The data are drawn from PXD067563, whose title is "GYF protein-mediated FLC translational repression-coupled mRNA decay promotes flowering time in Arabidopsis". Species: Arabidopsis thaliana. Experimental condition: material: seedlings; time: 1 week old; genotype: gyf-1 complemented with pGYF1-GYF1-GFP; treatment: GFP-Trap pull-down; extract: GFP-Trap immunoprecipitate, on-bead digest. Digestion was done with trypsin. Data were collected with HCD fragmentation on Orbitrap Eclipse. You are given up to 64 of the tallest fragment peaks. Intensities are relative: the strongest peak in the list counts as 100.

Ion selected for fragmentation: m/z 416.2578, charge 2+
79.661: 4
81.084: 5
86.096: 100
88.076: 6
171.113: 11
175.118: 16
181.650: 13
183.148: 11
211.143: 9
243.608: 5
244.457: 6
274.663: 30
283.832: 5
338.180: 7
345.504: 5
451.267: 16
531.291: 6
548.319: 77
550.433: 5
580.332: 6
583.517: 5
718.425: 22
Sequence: LGLPLYR
ID confidence: confident
Mods: none; Molecular formula: C40H66N10O9; Monoisotopic mass: 830.5014 Da; Mass error: -0.5 ppm; Explained intensity: 82%; Stretches of unproven order: none
Interpreted peaks: immonium L/I (86.10), y4 (548.32), y4++ (274.66), y6 (718.43), y1 (175.12), y3 (451.27), b2 (171.11), internal LP-CO (183.15), internal LP (211.14), y2 (338.18), y4-NH3 (531.29)